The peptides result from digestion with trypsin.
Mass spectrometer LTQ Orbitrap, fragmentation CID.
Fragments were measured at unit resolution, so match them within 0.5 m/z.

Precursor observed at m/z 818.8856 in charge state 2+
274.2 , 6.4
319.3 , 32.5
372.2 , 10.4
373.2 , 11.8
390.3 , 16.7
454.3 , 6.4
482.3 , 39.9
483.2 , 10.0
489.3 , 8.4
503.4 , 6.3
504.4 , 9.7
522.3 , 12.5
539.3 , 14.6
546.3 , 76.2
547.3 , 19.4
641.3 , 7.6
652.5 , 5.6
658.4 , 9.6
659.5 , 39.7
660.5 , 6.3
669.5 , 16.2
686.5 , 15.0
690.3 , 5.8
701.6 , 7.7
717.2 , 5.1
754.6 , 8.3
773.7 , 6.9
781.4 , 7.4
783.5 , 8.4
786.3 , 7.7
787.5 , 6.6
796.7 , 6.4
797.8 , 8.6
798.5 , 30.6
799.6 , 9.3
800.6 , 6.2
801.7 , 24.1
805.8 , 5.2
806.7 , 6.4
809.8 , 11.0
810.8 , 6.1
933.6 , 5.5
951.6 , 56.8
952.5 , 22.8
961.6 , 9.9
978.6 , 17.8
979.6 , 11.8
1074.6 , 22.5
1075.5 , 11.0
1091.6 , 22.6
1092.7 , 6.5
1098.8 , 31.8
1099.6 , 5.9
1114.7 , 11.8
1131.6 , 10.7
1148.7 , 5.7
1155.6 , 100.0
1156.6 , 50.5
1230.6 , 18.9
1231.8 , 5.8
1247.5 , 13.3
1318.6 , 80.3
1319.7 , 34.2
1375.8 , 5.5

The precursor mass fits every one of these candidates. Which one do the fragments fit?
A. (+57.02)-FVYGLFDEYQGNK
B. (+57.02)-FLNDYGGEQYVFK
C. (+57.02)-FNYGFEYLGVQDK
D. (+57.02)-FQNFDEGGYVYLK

C

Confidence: 0.85
Matched peaks: y10 (1155.6); y11 (1318.6); y5 (546.3); y8 (951.6); y10 isotope (1156.6); b3 (482.3); y6 (659.5); y11 isotope (1319.7); b2 (319.3); y9 (1098.8); y8 isotope (952.5); b8 (1091.6); b8-NH3 (1074.6); y5 isotope (547.3); b10-NH3 (1230.6); b7 (978.6); y3 (390.3); b5-NH3 (669.5); b5 (686.5); b4 (539.3); b10 (1247.5); b4-NH3 (522.3); b7 isotope (979.6); y3-NH3 (373.2); b8-NH3 isotope (1075.5); b9-NH3 (1131.6); y3-H2O (372.2); b3 isotope (483.2); b7-NH3 (961.6); a5 (658.4); y4 (489.3); y6-H2O (641.3); b8 isotope (1092.7); a3 (454.3); y6 isotope (660.5); y9 isotope (1099.6); b10-NH3 isotope (1231.8); b9 (1148.7); b11 (1375.8); y8-H2O (933.6); y12++ (717.2)